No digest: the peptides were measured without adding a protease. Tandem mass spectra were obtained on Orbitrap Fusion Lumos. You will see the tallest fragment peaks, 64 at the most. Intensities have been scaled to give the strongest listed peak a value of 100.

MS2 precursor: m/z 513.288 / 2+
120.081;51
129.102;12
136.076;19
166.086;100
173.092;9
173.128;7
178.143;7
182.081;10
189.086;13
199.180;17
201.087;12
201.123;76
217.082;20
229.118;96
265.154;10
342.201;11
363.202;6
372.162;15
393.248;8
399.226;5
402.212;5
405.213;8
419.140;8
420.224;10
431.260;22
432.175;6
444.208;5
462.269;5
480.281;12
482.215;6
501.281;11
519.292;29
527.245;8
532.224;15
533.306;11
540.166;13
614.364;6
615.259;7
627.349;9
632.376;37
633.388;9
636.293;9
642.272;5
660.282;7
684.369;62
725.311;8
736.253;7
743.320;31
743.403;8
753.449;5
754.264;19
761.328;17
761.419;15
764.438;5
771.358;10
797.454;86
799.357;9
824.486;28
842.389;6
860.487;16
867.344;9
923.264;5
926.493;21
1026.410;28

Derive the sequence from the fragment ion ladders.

With a charge of 2+, the precursor at m/z 513.288 amounts to 1024.561 Da as a neutral molecule.

y fragments, read from the C-terminus, starting with one water and one proton (19.018):
y1 166.086: +147.068 = F
y2 265.154: +99.068 = V
y3 393.248: +128.094 = K
y4 480.281: +87.033 = S
y5 627.349: +147.068 = F
y6 684.369: +57.020 = G
y7 797.454: +113.085 = L/I
y8 926.493: +129.039 = E
From: last y ion; to: whole peptide (MH+); difference: 99.08 = V

b-ion ladder, read starting at the N-terminus, from a single proton (1.007):
b2 229.118: +228.111 = possibly D + L/I, or E + V, or M + P
b3 342.201: +113.083 = L/I
b4 399.226: +57.025 = G
b? 761.419: +362.193 = an unassigned stretch
b? 860.487: +99.068 = V
Interval from the last b ion to the full peptide (MH+ less H2O): 147.07 = F

Spectrum assigned to VELGFSKVF (calc. 1024.559 Da). These steps cannot tell L from I.

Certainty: very high
Labelled peaks: y1 at 166.086, y2 at 265.154, y3 at 393.248, y4 at 480.281, y5 at 627.349, y6 at 684.369, y7 at 797.454, y8 at 926.493, b2 at 229.118, b3 at 342.201, b4 at 399.226, b7 at 761.419, b8 at 860.487, y4-H2O at 462.269, b7-H2O at 743.403, a2 at 201.123, int(FSK) at 363.202, int(LGFS) at 405.213, int(GFSK) at 420.224, F immonium at 120.081